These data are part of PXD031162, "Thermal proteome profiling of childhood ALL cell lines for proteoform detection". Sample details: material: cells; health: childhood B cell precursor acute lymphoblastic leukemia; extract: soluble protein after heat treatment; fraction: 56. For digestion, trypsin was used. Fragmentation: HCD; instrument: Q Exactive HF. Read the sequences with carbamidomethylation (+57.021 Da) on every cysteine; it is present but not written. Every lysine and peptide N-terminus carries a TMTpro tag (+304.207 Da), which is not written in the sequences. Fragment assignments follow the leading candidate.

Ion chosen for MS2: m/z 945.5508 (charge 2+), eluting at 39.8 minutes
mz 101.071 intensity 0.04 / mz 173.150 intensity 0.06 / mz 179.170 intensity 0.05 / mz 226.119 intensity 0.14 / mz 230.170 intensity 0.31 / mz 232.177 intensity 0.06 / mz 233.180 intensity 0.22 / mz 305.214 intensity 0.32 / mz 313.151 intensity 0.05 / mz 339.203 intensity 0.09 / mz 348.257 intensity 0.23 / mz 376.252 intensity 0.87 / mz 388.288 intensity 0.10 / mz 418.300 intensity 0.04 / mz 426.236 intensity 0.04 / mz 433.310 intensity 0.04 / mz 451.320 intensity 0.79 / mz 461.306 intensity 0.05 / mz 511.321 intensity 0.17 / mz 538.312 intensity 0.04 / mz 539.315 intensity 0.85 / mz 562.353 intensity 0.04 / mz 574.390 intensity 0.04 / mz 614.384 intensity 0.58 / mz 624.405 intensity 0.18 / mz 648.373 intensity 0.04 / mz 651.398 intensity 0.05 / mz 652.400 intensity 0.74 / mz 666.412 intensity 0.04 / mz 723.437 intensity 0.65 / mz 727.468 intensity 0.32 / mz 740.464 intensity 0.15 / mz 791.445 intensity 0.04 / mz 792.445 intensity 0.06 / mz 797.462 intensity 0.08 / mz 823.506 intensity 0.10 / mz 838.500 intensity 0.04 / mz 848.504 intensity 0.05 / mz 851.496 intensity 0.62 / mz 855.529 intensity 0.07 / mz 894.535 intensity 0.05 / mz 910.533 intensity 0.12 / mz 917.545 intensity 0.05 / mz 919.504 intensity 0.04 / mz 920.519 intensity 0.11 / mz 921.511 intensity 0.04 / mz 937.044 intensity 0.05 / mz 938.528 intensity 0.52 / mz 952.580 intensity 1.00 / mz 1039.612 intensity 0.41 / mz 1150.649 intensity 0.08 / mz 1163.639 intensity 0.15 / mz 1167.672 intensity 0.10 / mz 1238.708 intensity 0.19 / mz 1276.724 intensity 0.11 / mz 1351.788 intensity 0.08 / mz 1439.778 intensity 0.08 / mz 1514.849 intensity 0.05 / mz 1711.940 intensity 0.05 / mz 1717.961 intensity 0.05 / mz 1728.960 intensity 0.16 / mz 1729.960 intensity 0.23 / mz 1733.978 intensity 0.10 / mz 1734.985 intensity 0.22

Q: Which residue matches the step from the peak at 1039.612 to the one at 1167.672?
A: gap=128.060; residue=glutamine (Q); residue mass=128.059

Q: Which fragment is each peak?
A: 101.071: Q immonium, 226.119: PQ internal, 305.214: tag ion, 313.151: QSP internal, 339.203: PQL internal, 348.257: a1+, 376.252: b1+, 426.236: SPQL internal, 433.310: y1-H2O+, 451.320: y1+, 511.321: a2+, 539.315: b2+, 614.384: y2+, 624.405: a3+, 652.400: b3+, 723.437: b4+, 727.468: y3+, 823.506: a5+, 838.500: y4-NH3+, 851.496: b5+, 855.529: y4+, 910.533: a6+, 920.519: b6-H2O+, 937.044: prec-NH3++, 938.528: b6+, 952.580: y5+, 1039.612: y6+, 1150.649: y7-NH3+, 1163.639: b8+, 1167.672: y7+, 1238.708: y8+, 1276.724: b9+, 1351.788: y9+, 1439.778: b10+, 1514.849: y10+

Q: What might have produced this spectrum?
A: AYLAQSPQLYK
Estimated probability: 99%

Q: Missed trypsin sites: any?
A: None present.